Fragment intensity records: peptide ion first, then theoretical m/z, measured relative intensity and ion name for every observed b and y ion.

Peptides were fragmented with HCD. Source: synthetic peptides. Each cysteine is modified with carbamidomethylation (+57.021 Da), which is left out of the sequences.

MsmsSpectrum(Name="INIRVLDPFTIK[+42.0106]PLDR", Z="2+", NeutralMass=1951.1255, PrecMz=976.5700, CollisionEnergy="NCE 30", mzs=[175.119,228.134,497.319,500.283,670.388,709.472,824.499,1128.641,1243.668,1282.752,1356.752,1452.857,1455.821,1778.021], intensities=[170,30,30,50,10,10,1000,760,20,10,20,30,20,40], ann=["y1+","b2+","b4+","y4+","y5+","b6+","b7+","y9+","y10+","b11+","y11+","b12+","y12+","b15+"])

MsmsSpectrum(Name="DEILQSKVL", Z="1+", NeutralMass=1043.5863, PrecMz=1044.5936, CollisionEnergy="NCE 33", mzs=[231.170,245.077,358.161,359.265,446.297,471.245,574.356,599.304,686.336,687.440,800.524,814.430,913.499], intensities=[30,620,1000,130,110,380,90,130,150,50,30,40,390], ann=["y2+","b2+","b3+","y3+","y4+","b4+","y5+","b5+","b6+","y6+","y7+","b7+","b8+"])

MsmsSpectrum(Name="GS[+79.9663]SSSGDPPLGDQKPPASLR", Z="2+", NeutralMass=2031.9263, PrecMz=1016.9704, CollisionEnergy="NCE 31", mzs=[175.119,543.325,639.862,640.378,688.388,768.473,896.531,1011.558,1068.580,1181.664,1278.716,1375.769], intensities=[10,20,40,230,1000,20,70,20,60,10,40,80], ann=["y1+","y5+","y12++","y6+","y13++","y7+","y8+","y9+","y10+","y11+","y12+","y13+"])